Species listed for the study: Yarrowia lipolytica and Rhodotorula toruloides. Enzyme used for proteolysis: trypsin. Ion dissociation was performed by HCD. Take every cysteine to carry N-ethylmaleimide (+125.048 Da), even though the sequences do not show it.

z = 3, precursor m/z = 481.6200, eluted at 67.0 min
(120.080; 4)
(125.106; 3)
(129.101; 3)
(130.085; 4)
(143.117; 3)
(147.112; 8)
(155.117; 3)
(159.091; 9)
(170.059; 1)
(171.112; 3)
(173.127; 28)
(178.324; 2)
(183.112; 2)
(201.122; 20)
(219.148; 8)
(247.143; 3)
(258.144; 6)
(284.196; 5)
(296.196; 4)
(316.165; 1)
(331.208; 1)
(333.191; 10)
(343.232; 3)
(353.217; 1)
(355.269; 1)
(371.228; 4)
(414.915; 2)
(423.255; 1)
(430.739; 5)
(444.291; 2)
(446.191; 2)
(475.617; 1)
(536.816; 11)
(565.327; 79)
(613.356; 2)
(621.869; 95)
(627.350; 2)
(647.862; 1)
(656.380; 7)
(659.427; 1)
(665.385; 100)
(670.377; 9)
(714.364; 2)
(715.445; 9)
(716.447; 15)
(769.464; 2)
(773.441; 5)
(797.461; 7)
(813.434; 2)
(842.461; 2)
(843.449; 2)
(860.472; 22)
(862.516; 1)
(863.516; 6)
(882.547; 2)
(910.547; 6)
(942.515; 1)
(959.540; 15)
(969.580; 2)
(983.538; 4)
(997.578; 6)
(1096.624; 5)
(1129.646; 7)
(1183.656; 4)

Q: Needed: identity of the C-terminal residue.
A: Residue: lysine (K).

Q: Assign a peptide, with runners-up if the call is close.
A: LSLGLVSGRNIWK
Est. probability: 0.99

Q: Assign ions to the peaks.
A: y12²⁺ 665.385, y11²⁺ 621.869, y10²⁺ 565.327, a2 173.127, y7 860.472, b2 201.122, y8 959.540, y9²⁺ 536.816, y2 333.191, immonium W 159.091, y1 147.112, y10 1129.646, y12-H2O²⁺ 656.380, b10 997.578, int. SLG 258.144, y7²⁺ 430.739, y6 773.441, int. LGL 284.196, b3-H2O 296.196, b4 371.228, y1-NH3 130.085, y1-H2O 129.101, int. LG-CO 143.117, a4 343.232, int. LG 171.112, y11³⁺ 414.915, b2-H2O 183.112, y7-NH3 843.449, y7-H2O 842.461, y11-NH3²⁺ 613.356, a10 969.580, b4-H2O 353.217, precursor-H2O³⁺ 475.617, y2-NH3 316.165, y8-NH3 942.515
Looks chimeric with: VFGTLLGVR, charge 2, m/z 481.29; its peaks: b2 247.143, y3 331.208, y4 444.291, y7 715.445, y8 862.516